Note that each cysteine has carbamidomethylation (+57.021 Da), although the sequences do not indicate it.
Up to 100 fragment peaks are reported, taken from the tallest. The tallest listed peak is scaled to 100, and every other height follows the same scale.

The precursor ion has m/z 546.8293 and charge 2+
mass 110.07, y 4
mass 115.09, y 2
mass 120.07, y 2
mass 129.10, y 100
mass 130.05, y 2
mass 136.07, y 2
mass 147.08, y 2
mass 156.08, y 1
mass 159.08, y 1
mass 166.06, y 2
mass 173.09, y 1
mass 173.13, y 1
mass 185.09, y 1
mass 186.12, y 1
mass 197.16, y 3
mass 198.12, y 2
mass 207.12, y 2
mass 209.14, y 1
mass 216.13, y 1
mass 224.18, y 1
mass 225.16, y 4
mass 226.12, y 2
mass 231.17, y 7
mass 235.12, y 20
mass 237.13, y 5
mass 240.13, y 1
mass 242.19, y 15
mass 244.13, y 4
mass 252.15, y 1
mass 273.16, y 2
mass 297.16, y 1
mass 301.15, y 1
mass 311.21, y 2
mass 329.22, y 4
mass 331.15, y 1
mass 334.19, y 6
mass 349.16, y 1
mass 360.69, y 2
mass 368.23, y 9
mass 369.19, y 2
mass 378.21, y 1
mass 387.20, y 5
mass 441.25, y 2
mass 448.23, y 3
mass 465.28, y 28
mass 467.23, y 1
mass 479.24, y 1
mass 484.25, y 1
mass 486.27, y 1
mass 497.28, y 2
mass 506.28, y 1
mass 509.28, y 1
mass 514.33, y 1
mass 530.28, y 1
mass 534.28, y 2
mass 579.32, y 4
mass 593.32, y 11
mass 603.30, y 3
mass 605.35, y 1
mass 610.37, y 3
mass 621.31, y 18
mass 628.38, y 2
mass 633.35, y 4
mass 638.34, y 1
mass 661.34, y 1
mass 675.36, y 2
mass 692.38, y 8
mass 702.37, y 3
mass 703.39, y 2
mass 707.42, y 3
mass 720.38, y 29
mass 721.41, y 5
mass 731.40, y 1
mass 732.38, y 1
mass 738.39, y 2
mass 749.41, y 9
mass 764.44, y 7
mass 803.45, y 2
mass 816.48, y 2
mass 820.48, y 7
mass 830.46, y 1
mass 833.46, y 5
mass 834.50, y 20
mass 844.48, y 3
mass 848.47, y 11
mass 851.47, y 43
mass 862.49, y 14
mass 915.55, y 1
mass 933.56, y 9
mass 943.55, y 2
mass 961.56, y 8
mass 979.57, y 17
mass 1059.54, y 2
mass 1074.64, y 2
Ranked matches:
1. LKSGKNPHVL | 0.99
Chemical formula: C49H85N15O13
Calculated monoisotopic mass: 1091.6451 Da
Precursor mass error: -1.0 ppm
From protein: Hydroxysteroid dehydrogenase-like protein 2 (dhs-6, Q09979)
Position in protein: 139-148
Precursor neutral mass: 1091.644 Da
Fragment ions: immonium H at 110.07; b2-H2O at 224.18; b2-NH3 at 225.16; y2 at 231.17; b2 at 242.19; int. KSG at 273.16; b3-H2O at 311.21; b3 at 329.22; int. PHV at 334.19; int. NPH at 349.16; y3 at 368.23; int. SGKN at 387.20; int. NPHV at 448.23; y4 at 465.28; b5 at 514.33; y5 at 579.32; b6-H2O at 610.37; b6 at 628.38; y6 at 707.42; y7 at 764.44; y8-H2O at 833.46; a8 at 834.50; b8-H2O at 844.48; y8 at 851.47; b8 at 862.49; a9 at 933.56; b9-H2O at 943.55; b9 at 961.56; y9 at 979.57

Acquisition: The sample analysed here came from Caenorhabditis elegans. Conditions of this sample: strain: syp-4::ha(ie29); gfp::cosa-1(meIs8); genotype: HA-tagged SYP-4, GFP-tagged COSA-1; material: meiotic nuclei from germline; time: young adult (48 hours after L1); medium: peptone-enriched nematode growth medium with E. coli OP50; treatment: bait: anti-HA antibody (SYP-4::HA); extract: anti-HA immunoprecipitation, in-gel digestion. Digestion: chymotrypsin.